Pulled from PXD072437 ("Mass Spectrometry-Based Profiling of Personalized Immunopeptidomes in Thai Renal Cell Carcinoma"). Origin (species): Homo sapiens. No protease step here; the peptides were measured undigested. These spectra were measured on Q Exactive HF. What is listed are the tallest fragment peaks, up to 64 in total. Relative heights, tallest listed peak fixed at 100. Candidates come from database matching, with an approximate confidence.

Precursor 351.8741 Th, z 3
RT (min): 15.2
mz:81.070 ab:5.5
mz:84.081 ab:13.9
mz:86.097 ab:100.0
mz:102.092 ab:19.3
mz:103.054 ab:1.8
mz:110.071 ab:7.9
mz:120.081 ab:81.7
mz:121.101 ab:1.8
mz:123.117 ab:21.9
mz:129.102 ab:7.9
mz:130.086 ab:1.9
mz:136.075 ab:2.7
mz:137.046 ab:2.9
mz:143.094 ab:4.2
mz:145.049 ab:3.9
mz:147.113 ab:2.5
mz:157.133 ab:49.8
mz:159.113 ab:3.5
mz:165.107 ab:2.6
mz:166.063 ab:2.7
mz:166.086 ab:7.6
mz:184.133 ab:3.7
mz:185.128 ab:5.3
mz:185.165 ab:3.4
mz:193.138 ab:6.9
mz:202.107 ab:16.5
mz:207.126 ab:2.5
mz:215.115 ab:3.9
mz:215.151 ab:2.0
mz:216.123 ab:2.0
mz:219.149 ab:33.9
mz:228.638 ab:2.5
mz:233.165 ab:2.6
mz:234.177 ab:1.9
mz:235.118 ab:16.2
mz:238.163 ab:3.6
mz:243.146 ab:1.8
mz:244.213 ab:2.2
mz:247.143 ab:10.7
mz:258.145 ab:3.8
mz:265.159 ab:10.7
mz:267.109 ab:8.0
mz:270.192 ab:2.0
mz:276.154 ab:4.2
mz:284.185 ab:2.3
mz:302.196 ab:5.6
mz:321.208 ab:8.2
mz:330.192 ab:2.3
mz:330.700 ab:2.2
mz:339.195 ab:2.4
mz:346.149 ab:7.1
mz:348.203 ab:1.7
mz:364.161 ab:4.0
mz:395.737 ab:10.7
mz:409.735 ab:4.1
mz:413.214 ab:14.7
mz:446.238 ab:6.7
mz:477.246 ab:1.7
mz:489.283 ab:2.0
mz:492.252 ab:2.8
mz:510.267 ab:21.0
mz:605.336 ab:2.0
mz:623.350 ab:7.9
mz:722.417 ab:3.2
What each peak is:
  84.081 imm(K-NH3)
  86.097 imm(L/I)
  110.071 imm(H)
  120.081 imm(F)
  129.102 y1-H2O+
  130.086 y1-NH3+
  147.113 y1+
  157.133 a2+
  185.128 b2+
  219.149 int FV-CO
  235.118 int PH
  247.143 int FV
  258.145 y2-H2O+
  267.109 int HE
  276.154 y2+
  346.149 int PHE-H2O
  348.203 int LPH
  364.161 int PHE
  413.214 y3+
  477.246 int LPHE
  492.252 y4-H2O+
  510.267 y4+
  605.336 y5-H2O+
  623.350 y5+
  722.417 y6+
Sequences that fit:
  AIFVLPHEK	very high, 99%
Modifications: none; Share of listed intensity explained: 68%; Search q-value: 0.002; Taxon: Homo sapiens; Neutral mass: 1052.600 Da